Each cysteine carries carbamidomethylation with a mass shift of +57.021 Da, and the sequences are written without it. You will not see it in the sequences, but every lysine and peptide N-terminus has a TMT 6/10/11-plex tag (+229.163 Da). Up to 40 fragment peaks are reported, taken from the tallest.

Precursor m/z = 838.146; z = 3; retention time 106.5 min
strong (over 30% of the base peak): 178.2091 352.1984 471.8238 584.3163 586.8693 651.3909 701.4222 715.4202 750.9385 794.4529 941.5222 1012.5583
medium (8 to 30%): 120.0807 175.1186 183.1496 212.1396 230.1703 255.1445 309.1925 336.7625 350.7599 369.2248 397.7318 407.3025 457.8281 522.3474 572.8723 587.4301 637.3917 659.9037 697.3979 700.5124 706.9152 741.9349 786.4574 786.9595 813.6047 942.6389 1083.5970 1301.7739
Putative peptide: KLLETEEQAAFPLGGTPPR, high
Mods: only the fixed ones; Elemental formula: C108[13C]8H188N26[15N]2O33; Monoisotopic mass: 2511.4103 Da; Matched intensity: 79%; Cleavages seen: 15 of 18; Residues whose order the peaks leave open: G14-T16
Identified fragments: y1 (175.1186), y3 (369.2248), y6 (584.3163), y7 (697.3979), y8 (794.4529), y8++ (397.7318), y9 (941.5222), y10 (1012.5583), y11 (1083.5970), b1 (587.4301), b2 (700.5124), b2++ (350.7599), b3 (813.6047), b3++ (407.3025), b4 (942.6389), b4++ (471.8238), b5++ (522.3474), b6++ (586.8693), b7 (1301.7739), b7++ (651.3909), b8++ (715.4202), b9++ (750.9385), b10++ (786.4574), y2-NH3 (255.1445), y3-NH3 (352.1984), b9-H2O++ (741.9349), imm(F) (120.0807), cleaved tag (230.1703), b10++ M+1 (786.9595)

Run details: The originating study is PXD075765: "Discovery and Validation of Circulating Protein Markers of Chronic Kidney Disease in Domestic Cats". The sample analysed here came from Felis catus. The study sought serum protein biomarkers for early detection of chronic kidney disease in domestic cats. Serum from cats with chronic kidney disease and healthy control cats was profiled by shotgun proteomics in two independent cohorts. The proteins underwent trypsin digestion. Spectra from Orbitrap Fusion Lumos.